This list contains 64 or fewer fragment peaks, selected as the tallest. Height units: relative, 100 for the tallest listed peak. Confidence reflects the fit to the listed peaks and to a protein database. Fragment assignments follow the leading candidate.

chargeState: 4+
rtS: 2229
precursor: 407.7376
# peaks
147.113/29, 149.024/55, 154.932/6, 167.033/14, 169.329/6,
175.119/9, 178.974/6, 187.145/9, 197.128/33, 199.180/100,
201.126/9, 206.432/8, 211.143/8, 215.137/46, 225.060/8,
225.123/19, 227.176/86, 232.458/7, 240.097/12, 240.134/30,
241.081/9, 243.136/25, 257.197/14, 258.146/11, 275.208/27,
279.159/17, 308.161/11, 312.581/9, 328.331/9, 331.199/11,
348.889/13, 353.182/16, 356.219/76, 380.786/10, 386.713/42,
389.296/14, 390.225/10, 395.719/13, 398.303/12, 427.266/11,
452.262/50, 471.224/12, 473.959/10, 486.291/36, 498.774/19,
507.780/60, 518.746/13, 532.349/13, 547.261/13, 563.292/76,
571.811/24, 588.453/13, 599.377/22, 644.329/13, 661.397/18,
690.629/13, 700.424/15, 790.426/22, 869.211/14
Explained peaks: 147.113 -> y1 +K; 275.208 -> y2 +K; 532.349 -> y4 +EK; 331.199 -> y5²⁺ +E; 790.426 -> y6 +E; 395.719 -> y6²⁺; 452.262 -> y7²⁺ +L; 227.176 -> b2 +LI; 356.219 -> b3 +E; 257.197 -> y2-H2O; 386.713 -> y6-H2O²⁺; 507.780 -> y8-NH3²⁺; 571.811 -> y9-NH3²⁺; 199.180 -> a2; 225.123 -> internal-IE-H2O; 240.134 -> internal-EK-H2O; 243.136 -> internal-IE; 258.146 -> internal-EK
Sequence: LIELQQLEEEKKK, 99%
PTMs: none
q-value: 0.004
Precursor neutral mass: 1626.921 Da
Residues the ladder does not order: L4-Q6, E10-K11

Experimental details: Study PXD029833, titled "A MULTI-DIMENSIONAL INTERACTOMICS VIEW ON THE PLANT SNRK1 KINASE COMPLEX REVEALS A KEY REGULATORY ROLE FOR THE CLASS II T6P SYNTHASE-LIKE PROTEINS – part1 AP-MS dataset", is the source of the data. Species: Arabidopsis thaliana. GSrhino tag affinity purification on IgG magnetic beads from total protein extracts (some with DSP cross-linking or digitonin, or TAP), on-bead or in-solution Trypsin/Lys-C digestion, label-free LC-MS/MS on LTQ Orbitrap Velos or Q Exactive. Cleaved with trypsin.